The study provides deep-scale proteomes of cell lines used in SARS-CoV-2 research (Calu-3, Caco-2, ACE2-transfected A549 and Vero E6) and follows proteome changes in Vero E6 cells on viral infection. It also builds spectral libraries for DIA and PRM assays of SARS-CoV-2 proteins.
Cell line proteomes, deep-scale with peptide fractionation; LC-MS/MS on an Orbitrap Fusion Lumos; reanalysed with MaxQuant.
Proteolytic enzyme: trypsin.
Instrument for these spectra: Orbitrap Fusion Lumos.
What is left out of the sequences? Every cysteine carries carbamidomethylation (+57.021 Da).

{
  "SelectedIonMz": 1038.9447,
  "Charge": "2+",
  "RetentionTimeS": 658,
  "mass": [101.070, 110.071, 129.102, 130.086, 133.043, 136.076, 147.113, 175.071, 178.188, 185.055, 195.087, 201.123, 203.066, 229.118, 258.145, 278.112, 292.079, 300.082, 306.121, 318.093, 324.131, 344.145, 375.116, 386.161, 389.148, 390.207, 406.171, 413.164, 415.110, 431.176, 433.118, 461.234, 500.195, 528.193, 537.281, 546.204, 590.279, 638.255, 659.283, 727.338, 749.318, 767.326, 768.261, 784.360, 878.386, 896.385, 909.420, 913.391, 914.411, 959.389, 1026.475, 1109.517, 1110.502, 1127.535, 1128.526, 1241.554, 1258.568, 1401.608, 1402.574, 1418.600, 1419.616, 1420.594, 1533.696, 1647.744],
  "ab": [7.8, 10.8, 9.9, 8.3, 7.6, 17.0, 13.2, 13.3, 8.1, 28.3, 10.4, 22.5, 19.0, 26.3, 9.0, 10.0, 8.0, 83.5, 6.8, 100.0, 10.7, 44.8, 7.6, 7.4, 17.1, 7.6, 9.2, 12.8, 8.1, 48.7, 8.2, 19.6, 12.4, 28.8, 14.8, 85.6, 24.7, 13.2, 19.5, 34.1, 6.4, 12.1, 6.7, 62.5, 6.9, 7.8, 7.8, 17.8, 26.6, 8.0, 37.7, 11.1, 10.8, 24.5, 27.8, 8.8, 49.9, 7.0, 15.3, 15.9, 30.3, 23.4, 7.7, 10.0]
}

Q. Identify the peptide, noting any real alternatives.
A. DSDLDICMTLEGHENAEK 99%

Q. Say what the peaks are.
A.
m/z 110.071: immonium H
m/z 129.102: y1-H2O
m/z 130.086: y1-NH3
m/z 133.043: immonium C(cam)
m/z 147.113: y1
m/z 175.071: a2
m/z 185.055: b2-H2O
m/z 195.087: int GH
m/z 201.123: int DL-CO
m/z 203.066: b2
m/z 229.118: int DL
m/z 258.145: y2-H2O
m/z 292.079: int CM
m/z 300.082: b3-H2O
m/z 306.121: int EGH-H2O
m/z 318.093: b3
m/z 324.131: int EGH
m/z 344.145: int DLD
m/z 389.148: int DIC
m/z 413.164: b4-H2O
m/z 431.176: b4
m/z 461.234: y4
m/z 528.193: b5-H2O
m/z 546.204: b5
m/z 590.279: y5
m/z 659.283: b6
m/z 727.338: y6
m/z 767.326: y7-NH3
m/z 784.360: y7
m/z 896.385: y8-NH3
m/z 913.391: y8
m/z 1026.475: y9
m/z 1109.517: y10-H2O
m/z 1110.502: y10-NH3
m/z 1127.535: y10
m/z 1241.554: y11-NH3
m/z 1258.568: y11
m/z 1418.600: y12